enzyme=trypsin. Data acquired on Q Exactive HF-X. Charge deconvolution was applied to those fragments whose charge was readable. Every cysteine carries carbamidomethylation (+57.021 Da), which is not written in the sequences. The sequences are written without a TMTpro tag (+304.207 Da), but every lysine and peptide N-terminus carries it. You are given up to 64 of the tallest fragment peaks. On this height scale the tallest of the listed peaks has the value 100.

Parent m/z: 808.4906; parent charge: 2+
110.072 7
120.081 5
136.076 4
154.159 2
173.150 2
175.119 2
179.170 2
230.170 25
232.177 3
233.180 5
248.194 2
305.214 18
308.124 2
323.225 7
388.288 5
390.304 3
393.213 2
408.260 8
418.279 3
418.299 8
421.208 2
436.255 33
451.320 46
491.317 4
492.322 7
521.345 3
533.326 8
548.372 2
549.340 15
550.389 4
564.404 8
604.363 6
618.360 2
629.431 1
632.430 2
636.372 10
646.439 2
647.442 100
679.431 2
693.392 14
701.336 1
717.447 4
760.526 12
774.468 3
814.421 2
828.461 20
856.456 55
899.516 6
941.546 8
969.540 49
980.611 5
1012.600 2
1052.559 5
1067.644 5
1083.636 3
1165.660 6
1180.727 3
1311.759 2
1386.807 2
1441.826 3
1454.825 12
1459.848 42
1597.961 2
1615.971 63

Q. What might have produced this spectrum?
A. MLSGYIPVK
Probability: 90%
Lower-ranked matches: MISGYIPVK 10%

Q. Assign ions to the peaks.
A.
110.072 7 unknown
120.081 5 unknown
136.076 4 Imm-Y
154.159 2 unknown
173.150 2 unknown
175.119 2 unknown
179.170 2 unknown
230.170 25 unknown
232.177 3 unknown
233.180 5 unknown
248.194 2 unknown
305.214 18 tag ion
308.124 2 internal-SGY
323.225 7 unknown
388.288 5 unknown
390.304 3 unknown
393.213 2 unknown
408.260 8 a1
418.279 3 unknown
418.299 8 unknown
421.208 2 internal-LSGY
436.255 33 b1
451.320 46 y1
491.317 4 unknown
492.322 7 unknown
521.345 3 a2
533.326 8 unknown
548.372 2 unknown
549.340 15 b2
550.389 4 y2
564.404 8 unknown
604.363 6 unknown
618.360 2 b3-H2O
629.431 1 y3-H2O
632.430 2 unknown
636.372 10 b3
646.439 2 unknown
647.442 100 y3
679.431 2 unknown
693.392 14 b4
701.336 1 unknown
717.447 4 unknown
760.526 12 y4
774.468 3 unknown
814.421 2 unknown
828.461 20 a5
856.456 55 b5
899.516 6 unknown
941.546 8 a6
969.540 49 b6
980.611 5 y6
1012.600 2 unknown
1052.559 5 unknown
1067.644 5 y7
1083.636 3 unknown
1165.660 6 b8
1180.727 3 y8
1311.759 2 unknown
1386.807 2 unknown
1441.826 3 unknown
1454.825 12 unknown
1459.848 42 unknown
1597.961 2 unknown
1615.971 63 p